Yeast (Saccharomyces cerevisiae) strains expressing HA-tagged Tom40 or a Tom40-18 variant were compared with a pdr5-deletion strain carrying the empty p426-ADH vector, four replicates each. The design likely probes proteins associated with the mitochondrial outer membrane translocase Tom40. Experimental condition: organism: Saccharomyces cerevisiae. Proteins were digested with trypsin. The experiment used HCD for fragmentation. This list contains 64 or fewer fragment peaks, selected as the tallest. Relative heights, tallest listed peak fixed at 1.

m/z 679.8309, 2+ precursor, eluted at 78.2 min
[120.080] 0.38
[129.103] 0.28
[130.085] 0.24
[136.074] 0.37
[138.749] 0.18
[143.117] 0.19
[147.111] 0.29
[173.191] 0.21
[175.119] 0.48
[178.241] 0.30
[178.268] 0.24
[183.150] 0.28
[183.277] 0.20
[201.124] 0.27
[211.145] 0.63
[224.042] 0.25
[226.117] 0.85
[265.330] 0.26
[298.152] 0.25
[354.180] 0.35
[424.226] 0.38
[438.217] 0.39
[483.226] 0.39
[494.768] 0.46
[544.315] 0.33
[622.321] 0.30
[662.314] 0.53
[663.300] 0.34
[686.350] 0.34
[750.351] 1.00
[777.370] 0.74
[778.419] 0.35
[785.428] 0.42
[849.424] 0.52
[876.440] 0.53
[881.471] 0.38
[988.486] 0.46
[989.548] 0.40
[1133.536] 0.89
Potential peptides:
  PQQEVSEEEKR (99%)
Mods: none
Matched intensity: 27%
Cleavages seen: 5 of 10
Specificity: one end was not made by the enzyme
Residues whose order the peaks leave open: P1-Q2, S6-K10
Annotation: 175.119 = y1 +R, 777.370 = y6, 876.440 = y7 +V, 1133.536 = y9 +QE, 226.117 = b2 +PQ, 354.180 = b3 +Q, 483.226 = b4 +E